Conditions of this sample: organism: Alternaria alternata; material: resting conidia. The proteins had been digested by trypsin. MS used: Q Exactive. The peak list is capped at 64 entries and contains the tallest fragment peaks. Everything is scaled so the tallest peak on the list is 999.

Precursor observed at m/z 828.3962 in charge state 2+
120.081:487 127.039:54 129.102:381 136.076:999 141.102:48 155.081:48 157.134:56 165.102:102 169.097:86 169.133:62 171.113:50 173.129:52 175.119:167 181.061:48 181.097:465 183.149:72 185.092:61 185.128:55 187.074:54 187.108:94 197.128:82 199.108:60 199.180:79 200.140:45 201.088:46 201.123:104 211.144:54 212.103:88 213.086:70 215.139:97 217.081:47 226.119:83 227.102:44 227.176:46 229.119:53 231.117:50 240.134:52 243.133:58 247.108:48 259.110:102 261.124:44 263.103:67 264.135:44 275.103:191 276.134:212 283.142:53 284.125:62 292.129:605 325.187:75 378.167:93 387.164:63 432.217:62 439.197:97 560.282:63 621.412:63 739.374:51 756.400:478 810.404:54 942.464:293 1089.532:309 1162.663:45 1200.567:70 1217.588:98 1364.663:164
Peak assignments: 175.119 is y1+ +R, 432.217 is y4+ +EGA, 560.282 is y5+ +Q, 756.400 is y7+ +PV, 942.464 is y9+ +DA, 1089.532 is y10+ +F, 1217.588 is y11+ +Q, 1364.663 is y12+ +F, 292.129 is b2+ +YQ, 439.197 is b3+ +F, 739.374 is y7-NH3+, 810.404 is y8-NH3+, 1200.567 is y11-NH3+, 275.103 is b2-NH3+, 264.135 is a2+, 141.102 is internal AP-CO, 169.097 is internal AP, 169.133 is internal PV-CO, 197.128 is internal PV, 263.103 is internal FD, 276.134 is internal QF, 284.125 is internal DAP, 325.187 is internal PVQ, 120.081 is imm F, 136.076 is imm Y
Peptide call: YQFQFDAPVQEGAR (almost certain, 99%)
Mods: none; Molecular formula: C75H106N20O23; Theoretical neutral mass: 1654.7740 Da; Precursor error: +2.3 ppm; Share of listed intensity explained: 61%; Bond coverage: 8 of 13; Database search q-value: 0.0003; Neutral mass: 1654.778 Da; Specificity: one end was not made by the enzyme; Order not shown by the fragments: Y1-Q2, D6-A7, P8-V9, E11-A13